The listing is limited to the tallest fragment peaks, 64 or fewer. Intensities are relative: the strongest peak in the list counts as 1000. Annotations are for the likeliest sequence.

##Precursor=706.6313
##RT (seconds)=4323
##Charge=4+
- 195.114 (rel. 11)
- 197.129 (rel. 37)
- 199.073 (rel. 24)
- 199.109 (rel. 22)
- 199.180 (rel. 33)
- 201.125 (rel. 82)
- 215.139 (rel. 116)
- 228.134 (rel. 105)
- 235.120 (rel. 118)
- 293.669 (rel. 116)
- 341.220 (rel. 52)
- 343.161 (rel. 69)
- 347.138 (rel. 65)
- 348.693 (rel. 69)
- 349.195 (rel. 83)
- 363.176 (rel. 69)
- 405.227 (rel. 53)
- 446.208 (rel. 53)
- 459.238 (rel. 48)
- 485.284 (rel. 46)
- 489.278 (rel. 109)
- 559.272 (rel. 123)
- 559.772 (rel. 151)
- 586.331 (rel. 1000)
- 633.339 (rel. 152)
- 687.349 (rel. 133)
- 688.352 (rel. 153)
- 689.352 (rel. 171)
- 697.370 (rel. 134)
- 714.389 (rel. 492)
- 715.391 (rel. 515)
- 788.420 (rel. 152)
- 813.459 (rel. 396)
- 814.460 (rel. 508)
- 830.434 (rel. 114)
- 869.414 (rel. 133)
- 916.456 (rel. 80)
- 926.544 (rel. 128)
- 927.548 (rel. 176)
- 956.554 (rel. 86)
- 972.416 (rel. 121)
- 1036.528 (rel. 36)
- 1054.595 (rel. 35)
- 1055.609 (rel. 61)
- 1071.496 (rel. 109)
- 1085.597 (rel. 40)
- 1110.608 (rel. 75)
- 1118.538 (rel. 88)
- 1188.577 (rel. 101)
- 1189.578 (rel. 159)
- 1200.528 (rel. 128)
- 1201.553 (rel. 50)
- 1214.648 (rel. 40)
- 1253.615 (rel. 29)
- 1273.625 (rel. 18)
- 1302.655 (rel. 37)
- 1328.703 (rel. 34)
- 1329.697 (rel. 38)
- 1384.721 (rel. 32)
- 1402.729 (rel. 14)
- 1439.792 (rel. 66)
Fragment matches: 405.227 is y3, 633.339 is y5, 956.554 is y8, 1085.597 is y9, 1214.648 is y10, 1439.792 is y12, 1384.721 is b14, 459.238 is b4-H2O, 1253.615 is b13-H2O, 215.139 is a2
Candidate sequences:
  LEPHQPGPGSASILPKEEPLLLDMVR | weak, 60%

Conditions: Source species: Mus musculus. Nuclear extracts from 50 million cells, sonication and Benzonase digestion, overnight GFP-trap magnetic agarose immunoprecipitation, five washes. The sample: material: nuclear extract; extract: GFP-trap immunoprecipitate. Digest: trypsin. Mass spectrometer: Q Exactive HF-X. Fragmentation method: HCD.